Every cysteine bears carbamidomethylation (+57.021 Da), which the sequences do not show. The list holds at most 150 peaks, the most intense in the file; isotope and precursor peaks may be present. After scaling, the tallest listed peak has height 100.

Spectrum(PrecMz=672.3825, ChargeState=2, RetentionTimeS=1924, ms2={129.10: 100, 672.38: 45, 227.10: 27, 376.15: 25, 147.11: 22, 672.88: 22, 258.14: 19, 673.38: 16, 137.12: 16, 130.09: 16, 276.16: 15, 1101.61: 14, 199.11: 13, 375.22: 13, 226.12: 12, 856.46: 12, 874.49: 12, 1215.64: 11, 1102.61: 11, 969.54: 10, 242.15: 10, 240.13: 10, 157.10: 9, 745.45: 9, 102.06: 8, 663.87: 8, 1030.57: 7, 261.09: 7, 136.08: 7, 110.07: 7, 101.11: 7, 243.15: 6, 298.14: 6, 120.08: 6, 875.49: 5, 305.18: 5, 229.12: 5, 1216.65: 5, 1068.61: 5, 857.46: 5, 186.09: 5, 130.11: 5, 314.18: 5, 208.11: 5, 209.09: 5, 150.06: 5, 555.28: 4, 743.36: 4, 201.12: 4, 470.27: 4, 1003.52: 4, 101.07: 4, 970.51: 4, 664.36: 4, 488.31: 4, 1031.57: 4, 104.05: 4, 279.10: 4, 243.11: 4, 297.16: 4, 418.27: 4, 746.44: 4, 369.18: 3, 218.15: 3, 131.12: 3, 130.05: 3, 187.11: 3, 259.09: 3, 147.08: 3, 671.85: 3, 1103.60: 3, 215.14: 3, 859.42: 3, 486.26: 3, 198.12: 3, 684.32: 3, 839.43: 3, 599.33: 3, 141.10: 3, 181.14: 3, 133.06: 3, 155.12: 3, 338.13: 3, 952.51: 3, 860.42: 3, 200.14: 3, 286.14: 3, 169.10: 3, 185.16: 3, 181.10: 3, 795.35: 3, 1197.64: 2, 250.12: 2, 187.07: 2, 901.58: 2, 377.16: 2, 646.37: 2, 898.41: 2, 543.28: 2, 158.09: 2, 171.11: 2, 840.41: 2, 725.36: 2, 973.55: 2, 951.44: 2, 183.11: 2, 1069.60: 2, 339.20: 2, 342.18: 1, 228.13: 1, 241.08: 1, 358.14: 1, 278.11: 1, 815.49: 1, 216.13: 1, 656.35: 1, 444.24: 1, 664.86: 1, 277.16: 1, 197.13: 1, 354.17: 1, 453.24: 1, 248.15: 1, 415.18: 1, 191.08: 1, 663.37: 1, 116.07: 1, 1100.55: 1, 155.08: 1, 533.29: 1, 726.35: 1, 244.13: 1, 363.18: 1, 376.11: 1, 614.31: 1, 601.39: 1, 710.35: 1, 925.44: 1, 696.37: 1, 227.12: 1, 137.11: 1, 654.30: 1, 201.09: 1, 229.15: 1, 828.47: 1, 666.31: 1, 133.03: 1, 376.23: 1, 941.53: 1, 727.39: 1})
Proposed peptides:
1) KNAGVEGSLIVEK: 0.99
Mods: none
Molecular formula: C58H102N16O20
Mass error: +3.6 ppm
Share of listed intensity explained: 58%
Backbone bonds with an ion: 11 of 12
Protein's organism: Homo sapiens
Residues the ladder does not order: G7-S8
Ion assignments:
101.11,a1+
102.06,immonium E
129.10,y1-H2O+
130.09,y1-NH3+
130.11,y1-H2O+ iso1
147.11,y1+
226.12,b2-NH3+
227.12,b2-NH3+ iso1
228.13,int AGV
243.11,int NAG
243.15,b2+
258.14,y2-H2O+
276.16,y2+
277.16,y2+ iso1
286.14,int GVE
297.16,b3-NH3+
314.18,b3+
342.18,int NAGV
354.17,b4-NH3+
363.18,b8-H2O++
375.22,y3+
376.23,y3+ iso1
453.24,b5-NH3+
470.27,b5+
488.31,y4+
599.33,b6+
601.39,y5+
663.37,precursor-H2O++
663.87,precursor-NH3++
664.36,precursor-NH3++ iso1
672.38,precursor++
672.88,precursor++ iso1
673.38,precursor++ iso2
725.36,b8-H2O+
726.35,b8-NH3+
743.36,b8+
745.45,y7+
839.43,b9-NH3+
856.46,b9+
857.46,b9+ iso1
874.49,y8+
875.49,y8+ iso1
952.51,b10-NH3+
969.54,b10+
973.55,y9+
1030.57,y10+
1031.57,y10+ iso1
1068.61,b11+
1101.61,y11+
1102.61,y11+ iso1
1197.64,b12+
1215.64,y12+
1216.65,y12+ iso1

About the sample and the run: The biological material was derived from Homo sapiens. Experimental condition: material: cell lysate; method: SILAC, Q Exactive; silac pair: MCF-10A vs MCF-7. The fragmentation method was HCD.